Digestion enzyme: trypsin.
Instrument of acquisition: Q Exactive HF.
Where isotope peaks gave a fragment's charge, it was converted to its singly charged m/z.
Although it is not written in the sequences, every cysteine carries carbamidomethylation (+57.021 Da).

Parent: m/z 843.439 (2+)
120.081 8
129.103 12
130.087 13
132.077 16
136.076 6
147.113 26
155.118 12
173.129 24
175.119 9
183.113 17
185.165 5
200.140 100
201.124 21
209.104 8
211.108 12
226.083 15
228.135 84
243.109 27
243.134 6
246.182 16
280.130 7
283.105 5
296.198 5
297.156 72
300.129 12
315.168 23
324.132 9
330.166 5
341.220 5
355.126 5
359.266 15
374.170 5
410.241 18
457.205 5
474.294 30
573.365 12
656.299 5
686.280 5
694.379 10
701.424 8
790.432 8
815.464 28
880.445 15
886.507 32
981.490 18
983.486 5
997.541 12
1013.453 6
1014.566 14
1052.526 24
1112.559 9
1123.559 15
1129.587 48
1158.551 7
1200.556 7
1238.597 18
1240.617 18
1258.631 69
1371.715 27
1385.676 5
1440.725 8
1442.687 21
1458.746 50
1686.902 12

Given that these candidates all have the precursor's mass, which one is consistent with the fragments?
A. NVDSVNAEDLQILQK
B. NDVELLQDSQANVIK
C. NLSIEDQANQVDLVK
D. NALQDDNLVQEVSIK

C = NLSIEDQANQVDLVK.

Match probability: 0.99
Assigned peaks: a2 = 200.140; b2 = 228.135; b3-H2O = 297.156; y11 = 1258.631; y13 = 1458.746; y10 = 1129.587; y8 = 886.507; y4 = 474.294; y7 = 815.464; y12 = 1371.715; int(NQ) = 243.109; y1 = 147.113; int(LS-CO) = 173.129; b3 = 315.168; int(LS) = 201.124; y11-H2O = 1240.617; b4-H2O = 410.241; int(LS-H2O) = 183.113; y2 = 246.182; y3 = 359.266; y9 = 1014.566; y1-NH3 = 130.087; y5 = 573.365; y9-NH3 = 997.541; b2-NH3 = 211.108; y1-H2O = 129.103; y10-NH3 = 1112.559; y6 = 701.424; int(IE) = 243.134; int(NQVD) = 457.205; int(SIE) = 330.166